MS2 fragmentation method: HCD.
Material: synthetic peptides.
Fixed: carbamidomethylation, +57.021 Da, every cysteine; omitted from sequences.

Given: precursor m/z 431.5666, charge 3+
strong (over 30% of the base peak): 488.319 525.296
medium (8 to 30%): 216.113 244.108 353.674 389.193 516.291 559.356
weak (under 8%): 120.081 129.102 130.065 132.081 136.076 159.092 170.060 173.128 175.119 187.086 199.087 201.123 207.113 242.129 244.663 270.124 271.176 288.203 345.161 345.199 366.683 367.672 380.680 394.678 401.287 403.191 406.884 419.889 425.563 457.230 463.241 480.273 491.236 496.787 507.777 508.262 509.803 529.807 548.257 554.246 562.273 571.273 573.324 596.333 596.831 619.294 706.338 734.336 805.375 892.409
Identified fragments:
175.12  y(1)
288.20  y(2)
401.29  y(3)
488.32  y(4)
244.66  y(4)++
559.36  y(5)
496.79  y(8)++
525.30  y(9)++
244.11  b(2)
457.23  b(4)
571.27  b(5)
734.34  b(6)
367.67  b(6)++
805.38  b(7)
403.19  b(7)++
892.41  b(8)
271.18  y(2)-NH3
516.29  y(9)-H2O++
554.25  b(5)-NH3
394.68  b(7)-NH3++
216.11  a(2)
706.34  a(6)
425.56  prec-H2O+++
173.13  internal SI-CO
201.12  internal SI
491.24  internal GRNY
136.08  imm. Y
159.09  imm. W
Best match: GWGRNYASIIR
Estimated probability: 0.99
Molecular formula: C58H89N19O15 | Mass error: -0.5 ppm | Bonds covered: 9 of 10 | Order not shown by the fragments: G1-W2